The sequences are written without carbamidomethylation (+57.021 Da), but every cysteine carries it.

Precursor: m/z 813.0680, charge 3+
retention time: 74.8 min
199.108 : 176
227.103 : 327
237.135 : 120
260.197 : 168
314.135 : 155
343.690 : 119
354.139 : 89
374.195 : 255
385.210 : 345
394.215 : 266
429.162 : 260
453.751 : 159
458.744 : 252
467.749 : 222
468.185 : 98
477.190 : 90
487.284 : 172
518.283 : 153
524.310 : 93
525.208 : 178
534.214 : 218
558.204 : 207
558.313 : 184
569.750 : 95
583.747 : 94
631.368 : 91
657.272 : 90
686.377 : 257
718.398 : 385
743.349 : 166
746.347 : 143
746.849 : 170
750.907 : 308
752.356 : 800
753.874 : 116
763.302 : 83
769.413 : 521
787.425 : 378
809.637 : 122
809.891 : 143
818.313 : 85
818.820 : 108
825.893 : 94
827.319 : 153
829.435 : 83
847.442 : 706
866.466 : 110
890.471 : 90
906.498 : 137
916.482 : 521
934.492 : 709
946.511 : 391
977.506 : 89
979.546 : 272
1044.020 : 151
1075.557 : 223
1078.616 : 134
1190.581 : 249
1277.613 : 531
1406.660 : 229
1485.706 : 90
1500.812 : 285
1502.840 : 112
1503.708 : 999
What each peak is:
199.108  int. PE-CO
227.103  int. PE
237.135  b2
260.197  y2
314.135  int. PES
343.690  b6 2+
374.195  b3
385.210  b7-H2O 2+
394.215  b7 2+
429.162  int. PESD
458.744  b8-H2O 2+
467.749  b8 2+
518.283  y4
558.204  int. PESDE
558.313  b5
631.368  y5
657.272  int. PESDEV
686.377  b6
718.398  y6
743.349  y13-H2O 2+
746.347  b13 2+
746.849  b13 2+ iso1
752.356  y13 2+
769.413  b7-H2O
787.425  b7
825.893  y14 2+
829.435  y7-H2O
847.442  y7
906.498  a8
916.482  b8-H2O
934.492  b8
946.511  y8
1075.557  y9
1190.581  y10
1277.613  y11
1406.660  y12
1485.706  y13-H2O
1503.708  y13
Leading candidate: VHHIAQTFPESDEVESLEELK, probability 0.99
Monoisotopic mass: 2436.1809 Da
Explained intensity: 75%
Observed mass: 2436.182 Da

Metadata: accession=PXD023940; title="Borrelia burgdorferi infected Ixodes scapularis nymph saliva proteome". Conditions of this sample: organism: Ixodes scapularis; material: saliva. Proteolytic enzyme: trypsin. Acquisition instrument: Q Exactive.